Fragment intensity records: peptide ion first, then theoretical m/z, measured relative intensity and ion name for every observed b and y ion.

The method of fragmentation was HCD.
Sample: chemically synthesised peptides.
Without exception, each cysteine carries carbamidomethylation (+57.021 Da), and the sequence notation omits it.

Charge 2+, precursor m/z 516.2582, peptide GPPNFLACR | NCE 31
(155.081, 32) <b2>, (175.119, 3) <y1>, (252.134, 2) <b3>,
(335.150, 3) <y2>, (366.177, 2) <b4>, (406.187, 10) <y3>,
(439.221, 9) <y7^2+>, (487.747, 18) <y8^2+>, (513.246, 3) <b5>,
(519.271, 14) <y4>, (666.339, 12) <y5>, (780.382, 14) <y6>,
(877.435, 100) <y7>

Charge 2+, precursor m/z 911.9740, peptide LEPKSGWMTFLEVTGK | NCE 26
(204.134, 2) <y2>, (243.134, 3) <b2>, (305.182, 4) <y3>,
(404.250, 2) <y4>, (533.293, 1) <y5>, (555.314, 2) <b5>,
(646.377, 1) <y6>, (742.384, 2) <y13^2+>, (790.911, 100) <y14^2+>,
(793.445, 1) <y7>, (855.432, 1) <y15^2+>, (894.493, 2) <y8>,
(1025.534, 4) <y9>, (1177.571, 2) <b10>, (1211.613, 2) <y10>,
(1268.634, 5) <y11>, (1355.666, 12) <y12>, (1419.698, 1) <b12>,
(1483.761, 1) <y13>, (1580.814, 4) <y14>

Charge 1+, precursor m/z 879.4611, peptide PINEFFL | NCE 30
(132.102, 4) <y1>, (211.144, 33) <b2>, (279.170, 11) <y2>,
(325.187, 78) <b3>, (426.239, 30) <y3>, (454.230, 100) <b4>,
(555.281, 3) <y4>, (601.298, 35) <b5>, (748.366, 9) <b6>

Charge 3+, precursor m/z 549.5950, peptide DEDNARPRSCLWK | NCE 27
(147.113, 28) <y1>, (245.077, 11) <b2>, (333.192, 7) <y2>,
(360.104, 4) <b3>, (473.750, 4) <y7^2+>, (587.319, 2) <y9^2+>,
(601.254, 11) <b10^2+>, (644.341, 16) <y10^2+>, (657.796, 42) <b11^2+>,
(693.339, 19) <y5>, (701.854, 19) <y11^2+>, (750.836, 100) <b12^2+>

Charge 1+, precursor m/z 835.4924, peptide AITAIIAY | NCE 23
(185.128, 2) <b2>, (286.176, 5) <b3>, (357.213, 40) <b4>,
(366.202, 3) <y3>, (470.297, 100) <b5>, (479.286, 4) <y4>,
(550.324, 1) <y5>, (583.381, 63) <b6>, (651.371, 2) <y6>,
(654.419, 50) <b7>

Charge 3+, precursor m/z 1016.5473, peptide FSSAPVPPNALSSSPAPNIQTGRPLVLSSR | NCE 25
(235.108, 3) <b2>, (322.140, 3) <b3>, (393.177, 8) <b4>,
(490.230, 3) <b5>, (589.298, 17) <b6>, (769.444, 2) <y14^2+>,
(853.489, 5) <y16^2+>, (897.005, 3) <y17^2+>, (940.521, 3) <y18^2+>,
(968.484, 2) <b10>, (984.037, 8) <y19^2+>, (1040.579, 5) <y20^2+>,
(1076.098, 3) <y21^2+>, (1181.646, 8) <y23^2+>, (1230.172, 100) <y24^2+>,
(1279.706, 3) <y25^2+>, (1328.232, 41) <y26^2+>, (1407.267, 2) <y28^2+>

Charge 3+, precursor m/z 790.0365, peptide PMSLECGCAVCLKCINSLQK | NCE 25
(147.113, 92) <y1>, (229.101, 23) <b2>, (316.133, 4) <b3>,
(632.331, 4) <y10^2+>, (702.414, 31) <y6>, (717.384, 58) <y12^2+>,
(797.399, 100) <y13^2+>, (825.910, 73) <y14^2+>, (905.925, 38) <y15^2+>,
(970.446, 69) <y16^2+>, (1026.989, 8) <y17^2+>, (1070.505, 38) <y18^2+>,
(1136.025, 8) <y19^2+>

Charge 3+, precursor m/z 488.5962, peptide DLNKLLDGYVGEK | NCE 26
(147.113, 19) <y1>, (216.626, 4) <y4^2+>, (229.118, 28) <b2>,
(333.177, 50) <y3>, (343.161, 4) <b3>, (349.216, 4) <b6^2+>,
(432.245, 61) <y4>, (471.256, 16) <b4>, (561.314, 11) <y10^2+>,
(584.340, 65) <b5>, (595.309, 14) <y5>, (618.335, 100) <y11^2+>,
(652.330, 48) <y6>, (697.424, 13) <b6>, (767.357, 82) <y7>,
(812.451, 7) <b7>, (869.473, 7) <b8>, (880.441, 30) <y8>,
(993.525, 22) <y9>

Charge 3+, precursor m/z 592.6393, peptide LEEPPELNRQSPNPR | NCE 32
(243.134, 26) <b2>, (272.172, 1) <y2>, (372.177, 3) <b3>,
(483.267, 2) <y4>, (484.755, 3) <y8^2+>, (541.297, 6) <y9^2+>,
(570.299, 1) <y5>, (605.818, 4) <y10^2+>, (654.344, 36) <y11^2+>,
(698.358, 1) <y6>, (702.871, 100) <y12^2+>, (767.392, 43) <y13^2+>,
(831.913, 16) <y14^2+>

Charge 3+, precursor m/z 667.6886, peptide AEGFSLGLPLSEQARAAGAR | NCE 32
(175.119, 4) <y1>, (201.087, 17) <b2>, (258.108, 17) <b3>,
(400.728, 2) <y8^2+>, (405.177, 2) <b4>, (445.252, 2) <y5>,
(492.209, 2) <b5>, (508.765, 3) <y10^2+>, (565.307, 2) <y11^2+>,
(613.834, 77) <y12^2+>, (670.376, 15) <y13^2+>, (698.886, 100) <y14^2+>,
(755.428, 33) <y15^2+>, (798.944, 65) <y16^2+>, (800.449, 7) <y8>,
(872.479, 7) <y17^2+>, (900.989, 28) <y18^2+>

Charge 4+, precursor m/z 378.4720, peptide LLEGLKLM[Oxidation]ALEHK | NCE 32
(142.589, 3) <y2^2+>, (147.113, 36) <y1>, (227.175, 36) <b2>,
(263.653, 6) <y4^2+>, (284.172, 100) <y2>, (299.171, 4) <y5^2+>,
(372.689, 2) <y6^2+>, (385.890, 3) <y10^3+>, (413.214, 44) <y3>,
(429.231, 13) <y7^2+>, (493.279, 64) <y8^2+>, (526.298, 45) <y4>,
(549.821, 9) <y9^2+>, (578.331, 53) <y10^2+>, (597.336, 67) <y5>,
(642.853, 27) <y11^2+>, (744.371, 32) <y6>, (857.455, 50) <y7>,
(985.550, 12) <y8>